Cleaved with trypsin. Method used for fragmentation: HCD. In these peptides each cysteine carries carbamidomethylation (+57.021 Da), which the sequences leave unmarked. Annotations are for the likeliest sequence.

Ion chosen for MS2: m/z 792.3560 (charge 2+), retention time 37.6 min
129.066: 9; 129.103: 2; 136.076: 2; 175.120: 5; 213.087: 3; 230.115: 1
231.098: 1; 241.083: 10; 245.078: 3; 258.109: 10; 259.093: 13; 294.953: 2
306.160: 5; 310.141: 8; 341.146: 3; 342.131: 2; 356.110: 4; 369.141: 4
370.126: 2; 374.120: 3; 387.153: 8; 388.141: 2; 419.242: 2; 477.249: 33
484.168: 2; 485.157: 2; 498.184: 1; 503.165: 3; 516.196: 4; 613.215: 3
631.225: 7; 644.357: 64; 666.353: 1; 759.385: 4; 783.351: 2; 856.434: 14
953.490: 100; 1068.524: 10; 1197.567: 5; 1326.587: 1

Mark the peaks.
[(175.120, "y(1)"), (306.160, "y(2)"), (419.242, "y(3)"), (644.357, "y(5)"), (759.385, "y(6)"), (856.434, "y(7)"), (953.490, "y(8)"), (477.249, "y(8)++"), (1068.524, "y(9)"), (1197.567, "y(10)"), (129.066, "b(2)"), (258.109, "b(3)"), (387.153, "b(4)"), (516.196, "b(5)"), (631.225, "b(6)"), (241.083, "b(3)-NH3"), (369.141, "b(4)-H2O"), (370.126, "b(4)-NH3"), (498.184, "b(5)-H2O"), (613.215, "b(6)-H2O"), (230.115, "a(3)"), (783.351, "p-H2O++"), (213.087, "int. DP"), (231.098, "int. Q[+0.9840]E-CO"), (245.078, "int. ED"), (259.093, "int. Q[+0.9840]E"), (310.141, "int. DPP"), (341.146, "int. DPQ"), (342.131, "int. EDP"), (356.110, "int. EED-H2O"), (374.120, "int. EED"), (503.165, "int. Q[+0.9840]EED")]

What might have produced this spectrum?
GAQ[+0.9840]EEDPPDPQLMR
Confidence: 0.99

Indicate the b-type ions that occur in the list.
b2, b3, b4, b5 and b6.

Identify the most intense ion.
m/z: 953.490 | Ion: y(8) | Description: the last 8 residues (PPDPQLMR), charge 1+

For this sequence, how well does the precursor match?
Theoretical m/z 792.3539; mass error +2.6 ppm.

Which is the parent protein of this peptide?
Pre-B-cell leukemia transcription factor 3 (PBX3, P40426), residues 97 to 110.